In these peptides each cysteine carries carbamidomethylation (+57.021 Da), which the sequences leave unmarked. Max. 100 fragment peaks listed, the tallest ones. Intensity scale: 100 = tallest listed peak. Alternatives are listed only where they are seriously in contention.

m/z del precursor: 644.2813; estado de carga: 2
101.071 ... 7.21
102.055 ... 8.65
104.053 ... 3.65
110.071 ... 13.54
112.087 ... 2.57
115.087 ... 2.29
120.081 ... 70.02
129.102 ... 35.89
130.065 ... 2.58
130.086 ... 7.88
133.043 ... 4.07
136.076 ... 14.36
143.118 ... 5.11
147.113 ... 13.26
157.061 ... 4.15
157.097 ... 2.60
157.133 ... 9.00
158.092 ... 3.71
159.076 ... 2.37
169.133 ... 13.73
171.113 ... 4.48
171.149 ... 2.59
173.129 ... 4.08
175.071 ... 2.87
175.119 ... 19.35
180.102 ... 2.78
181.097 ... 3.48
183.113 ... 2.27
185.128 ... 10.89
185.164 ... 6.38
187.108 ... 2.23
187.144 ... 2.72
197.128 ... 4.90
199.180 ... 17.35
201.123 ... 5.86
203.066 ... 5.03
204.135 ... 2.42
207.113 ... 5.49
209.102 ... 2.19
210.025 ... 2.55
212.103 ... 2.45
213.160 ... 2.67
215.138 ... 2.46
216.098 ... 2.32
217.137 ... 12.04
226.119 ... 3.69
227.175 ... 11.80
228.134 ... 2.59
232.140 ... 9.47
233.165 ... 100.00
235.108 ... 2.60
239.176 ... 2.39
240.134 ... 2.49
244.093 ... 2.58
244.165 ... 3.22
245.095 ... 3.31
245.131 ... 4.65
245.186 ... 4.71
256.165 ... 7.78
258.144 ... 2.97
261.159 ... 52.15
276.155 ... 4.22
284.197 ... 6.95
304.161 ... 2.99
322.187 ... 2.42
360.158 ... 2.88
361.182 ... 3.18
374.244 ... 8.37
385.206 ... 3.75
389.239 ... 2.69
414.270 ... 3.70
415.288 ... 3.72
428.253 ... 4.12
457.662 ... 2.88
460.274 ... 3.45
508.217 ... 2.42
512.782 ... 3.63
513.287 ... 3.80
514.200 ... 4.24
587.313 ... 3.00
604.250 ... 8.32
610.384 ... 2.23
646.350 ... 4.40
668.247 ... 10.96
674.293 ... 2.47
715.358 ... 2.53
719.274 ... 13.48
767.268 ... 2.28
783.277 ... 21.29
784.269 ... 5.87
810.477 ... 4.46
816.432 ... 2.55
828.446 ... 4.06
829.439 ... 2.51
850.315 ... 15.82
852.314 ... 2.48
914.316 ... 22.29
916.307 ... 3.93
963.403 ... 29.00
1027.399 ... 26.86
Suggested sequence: FILMDCM[+15.9949]EGR
Certainty: firm
Also possible: -
Modified residues: oxidation on M7
Chemical formula: C53H86N14O17S3
Precursor error: +1.8 ppm
Intensity explained: 59%
Order not shown by the fragments: F1-I2
Annotation: {"175.119": "y1", "232.140": "y2", "361.182": "y3", "508.217": "y4", "668.247": "y5", "783.277": "y6", "914.316": "y7", "457.662": "y7^2", "1027.399": "y8", "514.200": "y8^2", "261.159": "b2", "374.244": "b3", "158.092": "y1-NH3", "604.250": "y5-CH4SO", "719.274": "y6-CH4SO", "850.315": "y7-CH4SO", "963.403": "y8-CH4SO", "233.165": "a2", "199.180": "int(IL-CO)", "217.137": "int(LM-CO)", "227.175": "int(IL)", "245.131": "int(LM)", "360.158": "int(LMD)", "102.055": "imm. E", "104.053": "imm. M", "112.087": "imm. R-NH3", "120.081": "imm. F", "133.043": "imm. C(cam)"}

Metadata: Sample: Homo sapiens. Protein digestion was performed with trypsin. The fragmentation method was HCD.